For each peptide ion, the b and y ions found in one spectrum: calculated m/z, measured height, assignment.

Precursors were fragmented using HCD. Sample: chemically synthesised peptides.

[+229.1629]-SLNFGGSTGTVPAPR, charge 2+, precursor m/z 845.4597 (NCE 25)
175.119 (176) (y1)
272.172 (250) (y2)
317.202 (543) (b1)
343.209 (44) (y3)
430.286 (661) (b2)
440.262 (984) (y4)
539.330 (147) (y5)
544.329 (602) (b3)
640.378 (59) (y6)
691.398 (558) (b4)
697.399 (191) (y7)
748.419 (206) (b5)
798.447 (176) (y8)
805.441 (118) (b6)
885.479 (118) (y9)
892.473 (147) (b7)
942.500 (206) (y10)
993.520 (132) (b8)
999.522 (808) (y11)
1050.542 (59) (b9)
1146.590 (455) (y12)
1151.589 (309) (b10)
1250.658 (999) (b11)
1260.633 (588) (y13)
1373.717 (382) (y14)
1418.748 (264) (b13)
1515.800 (73) (b14)

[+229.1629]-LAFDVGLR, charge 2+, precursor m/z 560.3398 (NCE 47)
175.119 (869) (y1)
288.203 (60) (y2)
343.254 (420) (b1)
345.224 (110) (y3)
414.291 (380) (b2)
444.293 (999) (y4)
559.320 (40) (y5)
561.360 (140) (b3)
676.387 (609) (b4)
706.388 (20) (y6)
775.455 (50) (b5)
777.425 (60) (y7)
832.477 (80) (b6)

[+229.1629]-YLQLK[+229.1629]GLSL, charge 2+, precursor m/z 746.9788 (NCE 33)
393.234 (160) (b1)
506.318 (80) (b2)
552.863 (210) (b5++)
581.373 (100) (b6++)
634.376 (100) (b3)
637.915 (380) (b7++)
681.431 (320) (b8++)
746.497 (999) (y5)
859.581 (90) (y6)
987.640 (70) (y7)
1100.724 (120) (y8)

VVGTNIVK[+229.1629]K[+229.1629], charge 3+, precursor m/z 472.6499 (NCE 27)
199.144 (90) (b2)
256.166 (10) (b3)
367.270 (60) (y2++)
376.276 (60) (y1)
416.805 (180) (y3++)
473.347 (999) (y4++)
530.368 (130) (y5++)
580.892 (50) (y6++)
584.340 (10) (b6)
609.403 (779) (y7++)
658.937 (50) (y8++)

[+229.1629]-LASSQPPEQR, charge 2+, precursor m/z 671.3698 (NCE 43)
175.119 (999) (y1)
303.178 (440) (y2)
343.254 (360) (b1)
414.291 (250) (b2)
501.323 (300) (b3)
529.273 (70) (y4)
588.355 (250) (b4)
626.326 (280) (y5)
716.414 (220) (b5)
754.384 (40) (y6)
841.416 (40) (y7)
928.448 (60) (y8)
999.485 (80) (y9)

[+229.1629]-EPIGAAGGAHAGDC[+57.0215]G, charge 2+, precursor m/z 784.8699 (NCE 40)
236.070 (180) (y2)
351.097 (40) (y3)
359.213 (999) (b1)
408.118 (10) (y4)
456.266 (170) (b2)
479.155 (60) (y5)
545.796 (180) (b10++)
569.350 (200) (b3)
581.314 (40) (b11++)
609.825 (20) (b12++)
616.214 (200) (y6)
626.371 (300) (b4)
667.339 (70) (b13++)
687.252 (30) (y7)
697.408 (410) (b5)
744.273 (20) (y8)
768.445 (170) (b6)
801.294 (40) (y9)
825.467 (130) (b7)
872.332 (30) (y10)
882.488 (599) (b8)
953.525 (629) (b9)
1000.390 (30) (y12)
1210.527 (30) (y14)

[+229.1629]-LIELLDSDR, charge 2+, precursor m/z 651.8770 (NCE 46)
175.119 (999) (y1)
290.146 (60) (y2)
343.254 (539) (b1)
377.178 (689) (y3)
456.338 (250) (b2)
492.205 (60) (y4)
585.381 (629) (b3)
605.289 (40) (y5)
698.465 (200) (b4)
718.373 (100) (y6)
811.549 (20) (b5)
847.416 (40) (y7)
926.576 (40) (b6)
960.500 (50) (y8)

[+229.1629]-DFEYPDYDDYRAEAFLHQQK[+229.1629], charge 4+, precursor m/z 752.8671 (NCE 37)
345.197 (182) (b1)
376.276 (999) (y1)
385.230 (363) (y4++)
504.334 (545) (y2)
540.633 (182) (y11+++)
621.308 (363) (b3)
632.393 (636) (y3)
769.452 (182) (y4)
784.371 (272) (b4)
990.428 (182) (b14++)
996.451 (182) (b6)
1063.963 (272) (b15++)
1120.505 (272) (b16++)

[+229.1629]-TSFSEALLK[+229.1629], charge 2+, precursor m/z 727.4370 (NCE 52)
331.218 (999) (b1)
376.276 (669) (y1)
418.250 (809) (b2)
489.360 (240) (y2)
565.318 (380) (b3)
602.444 (70) (y3)
652.350 (460) (b4)
673.481 (50) (y4)
781.393 (639) (b5)
852.430 (200) (b6)
889.556 (10) (y6)
965.514 (20) (b7)

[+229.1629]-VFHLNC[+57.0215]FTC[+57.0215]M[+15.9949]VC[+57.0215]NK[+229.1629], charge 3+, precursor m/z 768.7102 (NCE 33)
307.187 (260) (b3++)
325.678 (60) (y3++)
329.239 (120) (b1)
363.729 (130) (b4++)
375.212 (20) (y4++)
376.276 (370) (y1)
420.750 (529) (b5++)
448.730 (20) (y5++)
476.307 (220) (b2)
490.319 (420) (y2)
500.765 (549) (b6++)
574.300 (170) (b7++)
613.366 (420) (b3)
624.823 (140) (b8++)
650.349 (999) (y3)
704.839 (180) (b9++)
726.450 (190) (b4)
749.418 (410) (y4)
778.357 (100) (b10++)
827.891 (20) (b11++)
840.493 (120) (b5)
896.453 (80) (y5)
1000.524 (50) (b6)
1056.484 (60) (y6)
1147.592 (40) (b7)
1157.531 (50) (y7)
1248.640 (40) (b8)
1408.670 (10) (b9)

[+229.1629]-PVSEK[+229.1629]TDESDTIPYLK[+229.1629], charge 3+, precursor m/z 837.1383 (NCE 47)
327.223 (80) (b1)
376.276 (999) (y1)
426.291 (440) (b2)
489.360 (579) (y2)
500.316 (50) (b5++)
513.323 (210) (b3)
550.839 (20) (b6++)
608.353 (290) (b7++)
642.366 (200) (b4)
652.423 (210) (y3)
672.874 (40) (b8++)
716.390 (40) (b9++)
749.476 (519) (y4)
773.904 (350) (b10++)
824.428 (40) (b11++)
862.560 (20) (y5)
999.624 (20) (b5)
1215.698 (40) (b7)
1546.800 (20) (b10)